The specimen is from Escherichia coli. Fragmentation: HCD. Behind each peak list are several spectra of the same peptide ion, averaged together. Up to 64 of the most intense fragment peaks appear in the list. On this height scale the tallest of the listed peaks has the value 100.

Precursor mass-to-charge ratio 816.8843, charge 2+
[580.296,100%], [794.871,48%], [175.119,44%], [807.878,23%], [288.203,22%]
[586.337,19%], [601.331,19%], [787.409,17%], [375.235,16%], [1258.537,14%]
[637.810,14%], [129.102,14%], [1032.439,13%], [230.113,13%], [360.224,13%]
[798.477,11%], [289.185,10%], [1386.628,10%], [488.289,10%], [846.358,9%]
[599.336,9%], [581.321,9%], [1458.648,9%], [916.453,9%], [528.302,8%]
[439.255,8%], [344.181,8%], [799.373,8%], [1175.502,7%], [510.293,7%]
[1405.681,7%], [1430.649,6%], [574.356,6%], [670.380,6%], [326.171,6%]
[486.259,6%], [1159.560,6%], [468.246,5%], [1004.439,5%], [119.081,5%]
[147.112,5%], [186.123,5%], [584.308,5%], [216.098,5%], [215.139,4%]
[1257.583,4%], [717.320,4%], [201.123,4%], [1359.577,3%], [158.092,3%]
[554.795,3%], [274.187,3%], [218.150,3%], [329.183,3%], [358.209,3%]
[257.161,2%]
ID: TQEDSREWPETVR [0.99]
PTMs: none
Formula: C68H105N21O26
From protein: Riboflavin biosynthesis protein RibD (ribD, P25539)
Position in protein: 256-268
Organism: Escherichia coli
Order not shown by the fragments: T1-Q2, S5-R6, P9-E10
Assignments:
580.30 y9(2+)
175.12 y1
807.88 precursor-H2O(2+)
601.33 y5
787.41 y6
375.24 y3
1258.54 b10
637.81 y10(2+)
1032.44 b8
230.11 b2
1386.63 y11-NH3
846.36 b7
1458.65 b12
916.45 y7
1430.65 a12
1004.44 a8
584.31 y5-NH3
1257.58 y10-NH3
717.32 b6
201.12 internal TV
1359.58 b11
158.09 y1-NH3
274.19 y2
358.21 y3-NH3
257.16 y2-NH3